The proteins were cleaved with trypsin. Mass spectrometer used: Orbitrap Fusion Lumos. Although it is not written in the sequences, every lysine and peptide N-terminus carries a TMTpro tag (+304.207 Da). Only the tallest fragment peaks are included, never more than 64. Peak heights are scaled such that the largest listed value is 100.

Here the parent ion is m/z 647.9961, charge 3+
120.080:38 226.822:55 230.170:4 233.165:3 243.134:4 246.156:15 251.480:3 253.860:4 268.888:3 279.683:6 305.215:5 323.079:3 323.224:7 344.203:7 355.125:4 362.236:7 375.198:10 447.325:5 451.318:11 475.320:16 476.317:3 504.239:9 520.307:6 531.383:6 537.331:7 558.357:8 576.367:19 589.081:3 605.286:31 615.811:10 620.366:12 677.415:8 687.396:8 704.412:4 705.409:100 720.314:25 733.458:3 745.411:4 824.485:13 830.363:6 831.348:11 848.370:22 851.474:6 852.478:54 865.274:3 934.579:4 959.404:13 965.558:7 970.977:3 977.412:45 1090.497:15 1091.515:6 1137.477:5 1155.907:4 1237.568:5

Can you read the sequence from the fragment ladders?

With m/z 647.9961 and charge 3+, the precursor has a neutral mass of 1940.966 Da.

Series: y; read from: C-terminus; start: water plus a proton (19.018):
y2 246.156: +227.138 = maybe A + R, or L/I + N, or Q + V; order not shown
y3 375.198: +129.042 = E
y4 504.239: +129.041 = E
y5 605.286: +101.047 = T
y6 720.314: +115.028 = D
y7 848.370: +128.056 = Q
y8 977.412: +129.042 = E
y9 1090.497: +113.085 = L/I
y10 1237.568: +147.071 = F
MH+ - last y ion: 704.41 = a stretch of undetermined residues

b ladder, read from the N-terminal end, beginning with a proton (1.007):
b1 362.236: +361.229 = G with the terminal +304.21
b2 475.320: +113.084 = L/I
b3 576.367: +101.047 = T
b4 705.409: +129.042 = E
b5 852.478: +147.069 = F
b6 965.558: +113.080 = L/I

So far the sequence reads GLTEFLEQDTEE[gap 227.138], with masses in place of the unread parts. Leu and Ile weigh the same, so both are written L.

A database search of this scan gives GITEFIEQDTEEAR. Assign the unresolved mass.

Gap 227.138 -> AR (227.138)
Its calculated mass is 1940.965 Da, and the precursor gives 1940.966.

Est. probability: 99%
Explained peaks: imm. F at 120.080, internal-IE at 243.134, y2 at 246.156, tag ion at 305.215, b1 at 362.236, y3 at 375.198, a2 at 447.325, b2 at 475.320, y4 at 504.239, b3-H2O at 558.357, b3 at 576.367, y5 at 605.286, a4 at 677.415, b4-H2O at 687.396, b4 at 705.409, y6 at 720.314, a5 at 824.485, y7-H2O at 830.363, y7-NH3 at 831.348, y7 at 848.370, b5 at 852.478, y8-H2O at 959.404, b6 at 965.558, y8 at 977.412, y9 at 1090.497, y10 at 1237.568